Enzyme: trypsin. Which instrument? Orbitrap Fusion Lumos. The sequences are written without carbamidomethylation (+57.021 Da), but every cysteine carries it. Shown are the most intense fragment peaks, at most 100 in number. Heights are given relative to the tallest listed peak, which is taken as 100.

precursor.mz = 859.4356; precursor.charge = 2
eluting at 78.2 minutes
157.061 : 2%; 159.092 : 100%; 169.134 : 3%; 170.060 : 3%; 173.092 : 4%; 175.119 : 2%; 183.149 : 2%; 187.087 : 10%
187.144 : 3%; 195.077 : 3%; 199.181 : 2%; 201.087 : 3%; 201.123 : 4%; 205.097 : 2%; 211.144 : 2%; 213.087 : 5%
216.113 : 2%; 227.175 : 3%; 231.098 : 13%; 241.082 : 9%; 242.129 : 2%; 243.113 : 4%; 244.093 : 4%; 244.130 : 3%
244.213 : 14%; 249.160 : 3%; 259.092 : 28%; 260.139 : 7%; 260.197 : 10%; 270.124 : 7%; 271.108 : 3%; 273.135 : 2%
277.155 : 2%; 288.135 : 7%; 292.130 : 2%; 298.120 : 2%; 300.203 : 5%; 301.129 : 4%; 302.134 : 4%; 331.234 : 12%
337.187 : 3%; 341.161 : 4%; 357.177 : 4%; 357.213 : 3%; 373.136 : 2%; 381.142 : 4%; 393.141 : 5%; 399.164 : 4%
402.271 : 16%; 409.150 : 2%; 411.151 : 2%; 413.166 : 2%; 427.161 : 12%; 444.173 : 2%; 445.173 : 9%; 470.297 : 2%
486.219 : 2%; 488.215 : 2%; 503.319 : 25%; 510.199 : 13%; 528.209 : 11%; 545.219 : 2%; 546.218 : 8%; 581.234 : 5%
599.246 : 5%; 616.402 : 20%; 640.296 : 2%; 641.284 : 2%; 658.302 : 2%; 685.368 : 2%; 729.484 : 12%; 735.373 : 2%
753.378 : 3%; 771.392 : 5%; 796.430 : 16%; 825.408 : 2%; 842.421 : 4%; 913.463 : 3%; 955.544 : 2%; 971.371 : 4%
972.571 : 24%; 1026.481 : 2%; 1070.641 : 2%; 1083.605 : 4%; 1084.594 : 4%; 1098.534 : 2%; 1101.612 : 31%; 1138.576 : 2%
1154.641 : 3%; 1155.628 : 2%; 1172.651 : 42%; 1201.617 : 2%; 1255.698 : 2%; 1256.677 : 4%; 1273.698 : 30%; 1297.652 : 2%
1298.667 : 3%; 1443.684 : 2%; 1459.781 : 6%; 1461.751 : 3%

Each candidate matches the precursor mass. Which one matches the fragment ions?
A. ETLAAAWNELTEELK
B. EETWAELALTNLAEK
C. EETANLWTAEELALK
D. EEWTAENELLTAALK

Candidate D. Matched b and y fragment ions: 2 for A, 6 for B, 6 for C and 14 for D.

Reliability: 0.99
Marked peaks:
mz,ion
260.197,y2
331.234,y3
402.271,y4
503.319,y5
616.402,y6
729.484,y7
972.571,y9
1101.612,y10
1172.651,y11
1273.698,y12
1459.781,y13
259.092,b2
445.173,b3
546.218,b4
955.544,y9-NH3
1083.605,y10-H2O
1084.594,y10-NH3
1154.641,y11-H2O
1155.628,y11-NH3
1255.698,y12-H2O
1256.677,y12-NH3
241.082,b2-H2O
427.161,b3-H2O
528.209,b4-H2O
599.246,b5-H2O
971.371,b8-H2O
231.098,a2
173.092,TA internal
199.181,LL-CO internal
201.087,AE internal
227.175,LL internal
244.093,EN internal
244.130,TAA internal
260.139,WT-CO internal
270.124,WT-H2O internal
288.135,WT internal
302.134,TAE internal
357.177,NEL internal
357.213,LTAA internal
373.136,ENE internal
444.173,AENE internal
486.219,ENEL internal
488.215,EWTA internal
159.092,immonium W